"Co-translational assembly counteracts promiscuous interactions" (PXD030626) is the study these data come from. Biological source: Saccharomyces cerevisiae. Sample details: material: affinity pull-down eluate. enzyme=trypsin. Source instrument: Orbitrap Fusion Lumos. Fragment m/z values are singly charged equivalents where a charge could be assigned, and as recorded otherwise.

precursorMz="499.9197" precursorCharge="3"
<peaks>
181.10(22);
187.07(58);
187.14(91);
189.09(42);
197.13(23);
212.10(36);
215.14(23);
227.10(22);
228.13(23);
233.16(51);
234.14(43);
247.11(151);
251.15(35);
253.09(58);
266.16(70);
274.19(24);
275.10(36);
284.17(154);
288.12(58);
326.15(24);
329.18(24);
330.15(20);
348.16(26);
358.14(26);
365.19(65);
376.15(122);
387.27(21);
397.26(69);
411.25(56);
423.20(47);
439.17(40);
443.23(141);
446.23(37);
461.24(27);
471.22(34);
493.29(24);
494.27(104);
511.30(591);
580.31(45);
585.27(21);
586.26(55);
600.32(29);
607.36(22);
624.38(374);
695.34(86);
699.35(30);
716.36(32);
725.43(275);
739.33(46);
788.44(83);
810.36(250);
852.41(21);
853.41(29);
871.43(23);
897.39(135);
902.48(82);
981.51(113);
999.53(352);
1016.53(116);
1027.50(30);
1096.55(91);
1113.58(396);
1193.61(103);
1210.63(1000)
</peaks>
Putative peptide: TGEPPNNYITHVR 99%
Modified residues: none
Monoisotopic mass: 1496.7372 Da
Matched intensity: 36%
Peak identities:
mz,ion
274.19,y(2)
288.12,b(3)
326.15,internal-PNN
411.25,y(3)
423.20,internal-PPNN
443.23,y(7)-17^2
586.26,internal-PPNNY
699.35,internal-PPNNYI
788.44,y(6)
902.48,y(7)
1016.53,y(8)
1096.55,y(9)-17
1113.58,y(9)
1193.61,y(10)-17
1210.63,y(10)